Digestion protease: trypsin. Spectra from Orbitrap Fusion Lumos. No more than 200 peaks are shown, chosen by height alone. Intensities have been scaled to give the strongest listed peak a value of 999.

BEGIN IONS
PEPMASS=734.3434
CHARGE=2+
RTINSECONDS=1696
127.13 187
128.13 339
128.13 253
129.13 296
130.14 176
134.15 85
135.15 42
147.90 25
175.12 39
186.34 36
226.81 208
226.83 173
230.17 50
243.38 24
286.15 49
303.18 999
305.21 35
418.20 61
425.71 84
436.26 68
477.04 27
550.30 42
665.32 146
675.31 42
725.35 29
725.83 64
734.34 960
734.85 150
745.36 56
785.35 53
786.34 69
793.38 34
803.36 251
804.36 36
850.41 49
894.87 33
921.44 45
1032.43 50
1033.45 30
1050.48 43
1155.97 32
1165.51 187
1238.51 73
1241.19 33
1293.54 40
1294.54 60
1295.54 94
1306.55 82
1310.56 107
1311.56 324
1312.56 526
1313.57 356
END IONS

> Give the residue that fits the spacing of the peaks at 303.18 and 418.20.
Gap: 115.02 | Match: aspartate (D) | Residue mass: 115.03

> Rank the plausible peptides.
#1 (tmtpro)-MNDQGAEDQR [confident, 99%]

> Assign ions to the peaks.
y1	175.12
y2	303.18
y3	418.20
y6	675.31
y7	803.36
y9	1032.43
b1	436.26
b2	550.30
b3	665.32
b4	793.38
b5	850.41
b6	921.44
b7	1050.48
b8	1165.51
y2-NH3	286.15
y7-H2O	785.35
y7-NH3	786.34
b7-NH3	1033.45
prec-H2O²⁺	725.35
prec-NH3²⁺	725.83
prec²⁺	734.34
tag ion	305.21
reporter	127.13
reporter	128.13
reporter	128.13
reporter	129.13
reporter	130.14
reporter	134.15
reporter	135.15
prec²⁺ M+1	734.85
y7 M+1	804.36

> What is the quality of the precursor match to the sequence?
Theoretical m/z 734.3445; mass error -1.5 ppm.

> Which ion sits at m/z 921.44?
m/z 921.44 corresponds to b6, i.e. the first 6 residues (MNDQGA), charge 1+.

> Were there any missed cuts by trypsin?
There are none.

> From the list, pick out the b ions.
b1, b2, b3, b4, b5, b6, b7 and b8.